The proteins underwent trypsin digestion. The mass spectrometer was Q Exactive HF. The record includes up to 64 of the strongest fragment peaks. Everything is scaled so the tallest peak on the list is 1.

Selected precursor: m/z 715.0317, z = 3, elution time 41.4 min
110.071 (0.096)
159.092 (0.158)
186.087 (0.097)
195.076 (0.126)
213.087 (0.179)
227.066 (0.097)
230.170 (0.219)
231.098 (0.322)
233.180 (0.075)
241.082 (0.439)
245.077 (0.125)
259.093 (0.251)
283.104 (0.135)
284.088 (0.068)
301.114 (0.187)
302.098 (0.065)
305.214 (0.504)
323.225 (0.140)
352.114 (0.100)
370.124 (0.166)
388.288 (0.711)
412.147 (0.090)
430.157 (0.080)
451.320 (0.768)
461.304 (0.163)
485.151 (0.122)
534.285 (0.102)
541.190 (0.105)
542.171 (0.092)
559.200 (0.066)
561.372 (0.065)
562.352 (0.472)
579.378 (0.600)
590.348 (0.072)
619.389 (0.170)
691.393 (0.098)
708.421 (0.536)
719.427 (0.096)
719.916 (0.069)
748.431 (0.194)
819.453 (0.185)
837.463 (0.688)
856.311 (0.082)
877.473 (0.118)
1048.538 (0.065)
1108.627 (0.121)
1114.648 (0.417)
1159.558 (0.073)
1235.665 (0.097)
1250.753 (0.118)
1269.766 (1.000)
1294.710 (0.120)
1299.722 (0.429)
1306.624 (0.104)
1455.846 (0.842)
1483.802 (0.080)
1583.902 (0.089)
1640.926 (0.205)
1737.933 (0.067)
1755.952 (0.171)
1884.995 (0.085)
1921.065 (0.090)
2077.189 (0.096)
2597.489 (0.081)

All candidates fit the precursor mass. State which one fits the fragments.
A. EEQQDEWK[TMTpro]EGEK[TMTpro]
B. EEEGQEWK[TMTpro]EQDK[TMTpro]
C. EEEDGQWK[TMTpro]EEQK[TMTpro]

EEEDGQWK[TMTpro]EEQK[TMTpro], choice C.

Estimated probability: 0.99
What each peak is:
451.320,y1
579.378,y2
708.421,y3
837.463,y4
1269.766,y5
1455.846,y6
1583.902,y7
1640.926,y8
1755.952,y9
1884.995,y10
259.093,b2
1306.624,b8
561.372,y2-H2O
562.352,y2-NH3
691.393,y3-NH3
819.453,y4-H2O
719.427,y6-H2O 2+
719.916,y6-NH3 2+
1737.933,y9-H2O
241.082,b2-H2O
370.124,b3-H2O
485.151,b4-H2O
542.171,b5-H2O
856.311,b7-H2O
231.098,a2
186.087,int(GQ)
227.066,int(ED-H2O)
245.077,int(ED)
284.088,int(EDG-H2O)
301.114,int(DGQ)
302.098,int(EDG)
430.157,int(EDGQ)
619.389,int(WK[TMTpro])
748.431,int(WK[TMTpro]E)
877.473,int(WK[TMTpro]EE)
159.092,imm W
305.214,cleaved tag